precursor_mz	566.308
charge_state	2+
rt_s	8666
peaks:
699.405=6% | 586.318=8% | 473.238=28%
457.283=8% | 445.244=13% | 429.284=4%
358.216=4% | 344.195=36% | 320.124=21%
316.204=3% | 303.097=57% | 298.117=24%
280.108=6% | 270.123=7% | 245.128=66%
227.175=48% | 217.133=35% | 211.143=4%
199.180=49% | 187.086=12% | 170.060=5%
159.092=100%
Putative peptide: LLLPFVEWD
Probability correct: 90%
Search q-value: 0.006
Protein match: Uncharacterized protein (SPO2723a, V5UYX9)
Location: 213-221
Taxon: Ruegeria pomeroyi
Neutral mass: 1130.601 Da
Stretches of unproven order: L3-E7, W8-D9
Explained peaks: 320.124 = y2 | 227.175 = b2 | 199.180 = a2 | 211.143 = int. LP | 217.133 = int. PF-CO | 245.128 = int. PF | 344.195 = int. PFV | 457.283 = int. LPFV | 473.238 = int. PFVE | 159.092 = W immonium

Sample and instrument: Species listed for the study: Alteromonas macleodii and Ruegeria pomeroyi DSS-3. The digest was prepared with trypsin. Tandem mass spectra were obtained on Orbitrap Fusion.